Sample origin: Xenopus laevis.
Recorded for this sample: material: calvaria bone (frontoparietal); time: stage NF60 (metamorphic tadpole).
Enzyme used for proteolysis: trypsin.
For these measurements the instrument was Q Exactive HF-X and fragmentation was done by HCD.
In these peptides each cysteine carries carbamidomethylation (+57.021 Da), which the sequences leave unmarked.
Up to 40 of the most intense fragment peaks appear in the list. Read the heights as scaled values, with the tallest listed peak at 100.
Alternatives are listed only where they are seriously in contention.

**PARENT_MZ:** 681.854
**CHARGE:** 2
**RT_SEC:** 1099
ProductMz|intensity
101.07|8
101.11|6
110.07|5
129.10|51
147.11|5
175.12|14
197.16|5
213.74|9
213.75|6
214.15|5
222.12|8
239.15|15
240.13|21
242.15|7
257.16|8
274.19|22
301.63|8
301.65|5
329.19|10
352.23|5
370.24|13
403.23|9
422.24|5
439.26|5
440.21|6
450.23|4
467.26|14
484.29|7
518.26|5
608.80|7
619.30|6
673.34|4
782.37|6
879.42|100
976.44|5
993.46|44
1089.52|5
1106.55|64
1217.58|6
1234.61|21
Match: KQLNPYTDEVR
Estimated probability: 0.99
PTMs: none
Explained intensity: 78%
Bond coverage: 10 of 10
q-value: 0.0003
Measured neutral mass: 1361.693 Da
Explained peaks: 101.07 is Imm-Q, 101.11 is a1, 175.12 is y1, 214.15 is int QL-CO, 239.15 is b2-H2O, 240.13 is b2-NH3, 242.15 is int QL, 257.16 is b2, 274.19 is y2, 352.23 is b3-H2O, 370.24 is b3, 403.23 is y3, 440.21 is y7++, 467.26 is b4-NH3, 484.29 is b4, 518.26 is y4, 608.80 is y10-H2O++, 619.30 is y5, 673.34 is prec-NH3++, 782.37 is y6, 879.42 is y7, 976.44 is y8-NH3, 993.46 is y8, 1089.52 is b9, 1106.55 is y9, 1217.58 is y10-NH3, 1234.61 is y10